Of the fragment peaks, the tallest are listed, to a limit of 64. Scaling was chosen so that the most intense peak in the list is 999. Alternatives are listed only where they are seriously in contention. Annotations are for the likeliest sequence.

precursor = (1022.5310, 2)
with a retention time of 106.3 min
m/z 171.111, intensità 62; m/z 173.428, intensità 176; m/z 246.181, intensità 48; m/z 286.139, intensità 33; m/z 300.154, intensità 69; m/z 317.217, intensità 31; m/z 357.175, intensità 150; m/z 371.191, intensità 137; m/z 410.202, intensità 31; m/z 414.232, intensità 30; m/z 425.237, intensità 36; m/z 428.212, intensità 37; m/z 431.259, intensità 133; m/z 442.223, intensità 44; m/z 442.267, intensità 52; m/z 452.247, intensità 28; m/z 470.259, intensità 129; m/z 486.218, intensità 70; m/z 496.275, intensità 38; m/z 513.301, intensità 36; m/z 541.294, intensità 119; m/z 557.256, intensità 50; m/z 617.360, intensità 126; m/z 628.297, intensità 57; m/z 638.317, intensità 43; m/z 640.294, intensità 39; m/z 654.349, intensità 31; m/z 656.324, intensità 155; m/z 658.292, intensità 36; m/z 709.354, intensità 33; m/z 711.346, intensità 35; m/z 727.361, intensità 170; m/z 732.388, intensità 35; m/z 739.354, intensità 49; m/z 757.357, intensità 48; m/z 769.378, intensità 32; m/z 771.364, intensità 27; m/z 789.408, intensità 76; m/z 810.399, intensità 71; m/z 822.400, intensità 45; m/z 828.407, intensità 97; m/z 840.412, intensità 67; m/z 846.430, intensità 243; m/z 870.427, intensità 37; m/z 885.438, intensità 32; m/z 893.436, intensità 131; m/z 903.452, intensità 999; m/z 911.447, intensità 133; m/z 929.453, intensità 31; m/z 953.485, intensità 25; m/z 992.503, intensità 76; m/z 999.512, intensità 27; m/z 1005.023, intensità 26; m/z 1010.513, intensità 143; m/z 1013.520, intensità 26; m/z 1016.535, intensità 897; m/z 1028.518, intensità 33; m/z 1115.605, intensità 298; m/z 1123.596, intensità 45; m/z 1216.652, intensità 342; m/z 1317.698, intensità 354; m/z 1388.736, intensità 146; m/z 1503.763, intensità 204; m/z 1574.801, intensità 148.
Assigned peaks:
171.111 b2
246.181 y2
286.139 internal VAD
300.154 internal ADL
317.217 y3
357.175 b4
371.191 internal ADLA
414.232 y4-NH3
431.259 y4
442.267 a5
452.247 b5-H2O
470.259 b5
513.301 y5-NH3
541.294 b6
617.360 y6
638.317 b7-H2O
656.324 b7
709.354 b8-H2O
727.361 b8
732.388 y7
789.408 y8
810.399 b9-H2O
828.407 b9
846.430 y9
885.438 y10-H2O
903.452 y10
911.447 b10-H2O
929.453 b10
999.512 y11-NH3
1010.513 b11-H2O
1013.520 precursor-H2O(2+)
1016.535 y11
1028.518 b11
1115.605 y12
1123.596 b12-H2O
1216.652 y13
1317.698 y14
1388.736 y15
1503.763 y16
1574.801 y17
Peptide: AVADLADATTVIGGGDSVNAVK - high
Mods: none; Chemical formula: C86H146N24O33; Error: -0.5 ppm; Matched intensity: 83%; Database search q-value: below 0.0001; Observed mass: 2043.047 Da

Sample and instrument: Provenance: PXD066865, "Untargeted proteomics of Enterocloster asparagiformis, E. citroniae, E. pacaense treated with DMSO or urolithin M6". Sample details: material: cell lysate; treatment: vehicle (DMSO); time: 4 h. Digestion protease: trypsin. MS instrument: Orbitrap Fusion.